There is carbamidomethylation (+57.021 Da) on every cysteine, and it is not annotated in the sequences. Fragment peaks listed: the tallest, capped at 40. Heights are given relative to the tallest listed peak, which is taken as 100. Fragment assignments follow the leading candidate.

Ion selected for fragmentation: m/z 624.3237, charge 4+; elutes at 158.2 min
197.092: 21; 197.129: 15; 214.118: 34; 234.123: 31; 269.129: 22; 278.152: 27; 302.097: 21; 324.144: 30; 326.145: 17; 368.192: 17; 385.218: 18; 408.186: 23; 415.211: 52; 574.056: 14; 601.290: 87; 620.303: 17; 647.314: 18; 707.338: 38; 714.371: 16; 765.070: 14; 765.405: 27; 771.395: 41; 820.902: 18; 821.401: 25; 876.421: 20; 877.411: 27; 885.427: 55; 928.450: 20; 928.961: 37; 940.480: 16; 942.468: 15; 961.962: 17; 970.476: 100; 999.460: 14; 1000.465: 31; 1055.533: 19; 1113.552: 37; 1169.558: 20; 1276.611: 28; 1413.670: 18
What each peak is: 970.476 (y16^2) | 601.290 (y4) | 885.427 (y14^2) | 415.211 (y3) | 771.395 (y6) | 707.338 (y11^2) | 1113.552 (y9) | 1000.465 (y8) | 324.144 (internal WH) | 1276.611 (y10) | 278.152 (y2) | 821.401 (y13^2 isotope) | 876.421 (y14-H2O^2) | 1055.533 (y18^2) | 385.218 (b3) | 820.902 (y13^2) | 1413.670 (y11) | 647.314 (y16^3) | 368.192 (b3-NH3) | 961.962 (y16-NH3^2) | 714.371 (y5)
Suggested sequence: (carb)-VNKGIGIENIHYLNDGLWHMK (highly likely); else VNK(carb)GIGIENIHYLNDGLWHMK (less likely)
Elemental formula: C112H172N32O31S
Theoretical neutral mass: 2493.2587 Da
Precursor mass error: +2.8 ppm
Matched intensity: 64%
Cleavages seen: 13 of 20

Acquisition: The specimen is from Homo sapiens. Sample conditions: strain: LoVo. Proteins were digested with trypsin. The method of fragmentation was HCD.